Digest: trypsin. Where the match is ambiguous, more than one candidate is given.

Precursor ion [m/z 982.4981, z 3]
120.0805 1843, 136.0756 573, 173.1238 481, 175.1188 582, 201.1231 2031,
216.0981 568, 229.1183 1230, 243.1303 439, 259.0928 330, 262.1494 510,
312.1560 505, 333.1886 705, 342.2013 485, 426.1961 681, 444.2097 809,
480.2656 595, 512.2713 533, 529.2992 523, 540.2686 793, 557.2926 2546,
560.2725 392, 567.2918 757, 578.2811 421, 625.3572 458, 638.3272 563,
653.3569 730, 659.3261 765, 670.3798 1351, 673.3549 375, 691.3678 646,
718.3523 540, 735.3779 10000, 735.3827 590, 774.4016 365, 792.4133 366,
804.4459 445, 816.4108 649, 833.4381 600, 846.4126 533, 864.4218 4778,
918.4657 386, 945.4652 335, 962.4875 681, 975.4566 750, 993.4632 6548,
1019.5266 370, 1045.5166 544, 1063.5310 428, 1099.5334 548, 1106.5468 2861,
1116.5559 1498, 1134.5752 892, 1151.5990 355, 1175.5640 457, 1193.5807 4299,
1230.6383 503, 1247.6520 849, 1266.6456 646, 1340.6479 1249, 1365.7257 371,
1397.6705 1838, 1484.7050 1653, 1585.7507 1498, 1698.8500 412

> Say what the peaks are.
175.1188 y1
262.1494 y2
333.1886 y3
567.2918 y5
638.3272 y6
735.3779 y7
864.4218 y8
993.4632 y9
1106.5468 y10
1193.5807 y11
1340.6479 y12
1397.6705 y13
1484.7050 y14
1585.7507 y15
1698.8500 y16
229.1183 b2
444.2097 b4
557.2926 b5
670.3798 b6
833.4381 b7
962.4875 b8
1063.5310 b9
1134.5752 b10
1247.6520 b11
718.3523 y7-NH3
846.4126 y8-H2O
975.4566 y9-H2O
1175.5640 y11-H2O
312.1560 b3-H2O
426.1961 b4-H2O
540.2686 b5-NH3
653.3569 b6-NH3
816.4108 b7-NH3
945.4652 b8-NH3
1045.5166 b9-H2O
1116.5559 b10-H2O
1230.6383 b11-NH3
201.1231 a2
529.2992 a5
216.0981 internal TN
259.0928 internal EE
120.0805 imm. F
136.0756 imm. Y

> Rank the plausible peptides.
DLTNLLYETALLTSGFSLEEPASFASR (near certain)

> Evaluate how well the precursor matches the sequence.
The calculated m/z equals 982.4975; accordingly, the error equals +0.6 ppm.

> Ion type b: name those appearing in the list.
b2, b4, b5, b6, b7, b8, b9, b10 and b11.

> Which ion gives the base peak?
For m/z 735.3779, the assignment is y7: the last 7 residues (PASFASR), charge 1+.

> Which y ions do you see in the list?
y1, y2, y3, y5, y6, y7, y8, y9, y10, y11, y12, y13, y14, y15 and y16.